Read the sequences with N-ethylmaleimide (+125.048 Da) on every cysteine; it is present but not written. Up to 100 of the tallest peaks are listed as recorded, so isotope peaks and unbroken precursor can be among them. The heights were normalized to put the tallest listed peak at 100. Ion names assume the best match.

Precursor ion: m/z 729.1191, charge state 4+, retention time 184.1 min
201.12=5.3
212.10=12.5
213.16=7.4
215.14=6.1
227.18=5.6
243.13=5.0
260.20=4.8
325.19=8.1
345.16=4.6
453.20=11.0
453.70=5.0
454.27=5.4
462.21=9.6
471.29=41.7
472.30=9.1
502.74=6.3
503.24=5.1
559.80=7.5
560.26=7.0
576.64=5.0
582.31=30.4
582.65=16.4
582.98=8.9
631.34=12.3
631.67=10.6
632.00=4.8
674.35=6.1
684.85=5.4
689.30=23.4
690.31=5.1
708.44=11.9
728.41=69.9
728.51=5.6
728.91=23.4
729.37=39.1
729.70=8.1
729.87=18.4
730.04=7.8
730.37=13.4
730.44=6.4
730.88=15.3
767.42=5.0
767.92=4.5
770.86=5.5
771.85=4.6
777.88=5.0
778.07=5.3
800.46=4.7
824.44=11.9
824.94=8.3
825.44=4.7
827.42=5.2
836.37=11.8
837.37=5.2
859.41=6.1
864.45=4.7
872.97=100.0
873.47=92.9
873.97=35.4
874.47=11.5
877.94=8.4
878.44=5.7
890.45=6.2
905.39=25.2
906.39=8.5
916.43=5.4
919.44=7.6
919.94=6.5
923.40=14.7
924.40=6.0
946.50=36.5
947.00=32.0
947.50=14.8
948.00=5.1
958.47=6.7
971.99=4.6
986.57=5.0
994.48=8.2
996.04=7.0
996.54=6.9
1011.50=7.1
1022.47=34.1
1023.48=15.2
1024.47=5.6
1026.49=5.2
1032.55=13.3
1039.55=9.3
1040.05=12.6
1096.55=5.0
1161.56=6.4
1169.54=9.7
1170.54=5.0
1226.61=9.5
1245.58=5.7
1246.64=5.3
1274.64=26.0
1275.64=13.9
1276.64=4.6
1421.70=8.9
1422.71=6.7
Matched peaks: 260.20 (y2) | 471.29 (y4) | 767.42 (y13^2+) | 824.44 (y14^2+) | 872.97 (y15^2+) | 582.31 (y15^3+) | 946.50 (y16^2+) | 631.34 (y16^3+) | 996.04 (y17^2+) | 1039.55 (y18^2+) | 560.26 (b4) | 689.30 (b5) | 345.16 (b5^2+) | 836.37 (b6) | 923.40 (b7) | 462.21 (b7^2+) | 1022.47 (b8) | 1169.54 (b9) | 454.27 (y4-NH3) | 864.45 (y15-NH3^2+) | 859.41 (b7-CH4SO) | 905.39 (b7-H2O) | 453.20 (b7-H2O^2+) | 958.47 (b8-CH4SO) | 502.74 (b8-H2O^2+) | 994.48 (a8) | 201.12 (int(TV)) | 212.10 (int(PN)) | 213.16 (int(VI)) | 325.19 (int(IPN)) | 453.70 (b7-H2O^2+ iso1) | 472.30 (y4 iso1) | 503.24 (b8-H2O^2+ iso1) | 582.65 (y15^3+ iso1) | 582.98 (y15^3+ iso2) | 631.67 (y16^3+ iso1) | 632.00 (y16^3+ iso2) | 690.31 (b5 iso1) | 767.92 (y13^2+ iso1) | 824.94 (y14^2+ iso1) | 825.44 (y14^2+ iso2) | 837.37 (b6 iso1) | 873.47 (y15^2+ iso1) | 873.97 (y15^2+ iso2) | 874.47 (y15^2+ iso3) | 906.39 (b7-H2O iso1) | 924.40 (b7 iso1) | 947.00 (y16^2+ iso1) | 947.50 (y16^2+ iso2) | 948.00 (y16^2+ iso3) | 996.54 (y17^2+ iso1) | 1023.48 (b8 iso1) | 1024.47 (b8 iso2) | 1040.05 (y18^2+ iso1) | 1170.54 (b9 iso1)
Candidate: RM[Oxidation]QQEFSVFPNSETVRDYVIPNLK (near certain)
Mods: oxidation on M2 | Theoretical neutral mass: 2912.4491 Da | Precursor mass error: -0.6 ppm | Cleavages seen: 10 of 23 | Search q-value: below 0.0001 | Protein match: Leucine-rich PPR motif-containing protein, mitochondrial (bsf, Q9VJ86) | Organism: Drosophila melanogaster | Measured neutral mass: 2912.447 Da

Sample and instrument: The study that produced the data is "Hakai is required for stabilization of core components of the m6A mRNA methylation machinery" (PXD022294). The sample originates from Drosophila melanogaster. Conditions of this sample: strain: S2R+; material: cells; genotype: control knockdown (lacZ dsRNA). The digestion used trypsin. Setup: Q Exactive Plus, HCD.